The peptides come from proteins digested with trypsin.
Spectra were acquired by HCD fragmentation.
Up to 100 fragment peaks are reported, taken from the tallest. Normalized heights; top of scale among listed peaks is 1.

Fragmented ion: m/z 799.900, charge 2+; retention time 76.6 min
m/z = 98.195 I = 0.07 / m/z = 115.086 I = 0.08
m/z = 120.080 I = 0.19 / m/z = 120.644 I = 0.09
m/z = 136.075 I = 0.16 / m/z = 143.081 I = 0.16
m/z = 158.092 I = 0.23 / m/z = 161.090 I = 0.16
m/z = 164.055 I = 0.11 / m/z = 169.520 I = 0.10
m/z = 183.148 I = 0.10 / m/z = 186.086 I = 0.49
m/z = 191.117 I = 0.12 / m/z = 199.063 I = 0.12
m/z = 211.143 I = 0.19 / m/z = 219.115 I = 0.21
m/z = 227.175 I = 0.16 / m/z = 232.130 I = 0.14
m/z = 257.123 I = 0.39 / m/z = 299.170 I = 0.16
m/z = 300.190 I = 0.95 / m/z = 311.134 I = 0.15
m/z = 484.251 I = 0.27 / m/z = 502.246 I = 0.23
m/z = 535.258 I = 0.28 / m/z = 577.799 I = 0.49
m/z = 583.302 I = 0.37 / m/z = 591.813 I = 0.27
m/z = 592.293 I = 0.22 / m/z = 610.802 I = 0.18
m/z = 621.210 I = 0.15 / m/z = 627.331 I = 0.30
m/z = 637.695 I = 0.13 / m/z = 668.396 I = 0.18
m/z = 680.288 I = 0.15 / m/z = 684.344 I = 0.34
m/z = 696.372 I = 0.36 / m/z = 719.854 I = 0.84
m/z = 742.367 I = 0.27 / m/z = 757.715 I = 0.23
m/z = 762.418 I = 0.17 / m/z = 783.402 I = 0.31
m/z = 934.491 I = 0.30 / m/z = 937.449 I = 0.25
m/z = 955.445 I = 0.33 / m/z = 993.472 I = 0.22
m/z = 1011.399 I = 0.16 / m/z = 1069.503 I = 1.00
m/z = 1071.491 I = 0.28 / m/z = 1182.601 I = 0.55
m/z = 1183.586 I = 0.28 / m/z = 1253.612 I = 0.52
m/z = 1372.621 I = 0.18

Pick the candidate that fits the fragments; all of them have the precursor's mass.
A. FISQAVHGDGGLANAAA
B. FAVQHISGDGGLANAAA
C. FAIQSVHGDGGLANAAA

Select B (FAVQHISGDGGLANAAA). b and y ions matched to peaks: 10 for A, 13 for B and 11 for C.

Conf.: 0.99
Matched peaks: b11 1069.503, b15²⁺ 719.854, b12 1182.601, b13 1253.612, internal-AN 186.086, internal-ANA 257.123, b5 583.302, b6 696.372, b14²⁺ 684.344, b9 955.445, b7 783.402, b11²⁺ 535.258, b9-H2O 937.449, internal-AN-CO 158.092, b2 219.115, F immonium 120.080, y2-H2O 143.081, internal-AVQ 299.170, y2 161.090, y3 232.130, a2 191.117